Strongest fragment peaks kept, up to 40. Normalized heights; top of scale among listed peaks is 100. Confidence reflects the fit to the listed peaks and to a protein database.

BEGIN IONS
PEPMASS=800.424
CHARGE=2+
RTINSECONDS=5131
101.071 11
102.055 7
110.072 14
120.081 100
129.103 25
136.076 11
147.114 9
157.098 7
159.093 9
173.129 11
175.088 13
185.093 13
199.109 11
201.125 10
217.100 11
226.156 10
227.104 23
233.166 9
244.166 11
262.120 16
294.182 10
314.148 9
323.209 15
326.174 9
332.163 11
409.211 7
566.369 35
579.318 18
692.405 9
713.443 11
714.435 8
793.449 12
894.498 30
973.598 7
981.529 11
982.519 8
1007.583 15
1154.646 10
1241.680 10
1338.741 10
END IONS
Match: FNPSFITTIGIDFK, confident
PTMs: none | Theoretical neutral mass: 1598.8344 Da | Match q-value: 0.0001 | Source protein: Ras-related protein SEC4 (SEC4, P07560) | Order taken from the database: F1-N2, G10-I11
Labelled peaks:
imm F	120.081
y1-H2O+	129.103
y1+	147.114
internal PS-CO	157.098
internal PS	185.093
b2+	262.120
y2+	294.182
internal PSF	332.163
y3+	409.211
y5+	579.318
y6+	692.405
y7+	793.449
y8+	894.498
y9+	1007.583
y10+	1154.646
y11+	1241.680
y12+	1338.741

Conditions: The sample was taken from Saccharomyces cerevisiae. Cleaved with trypsin.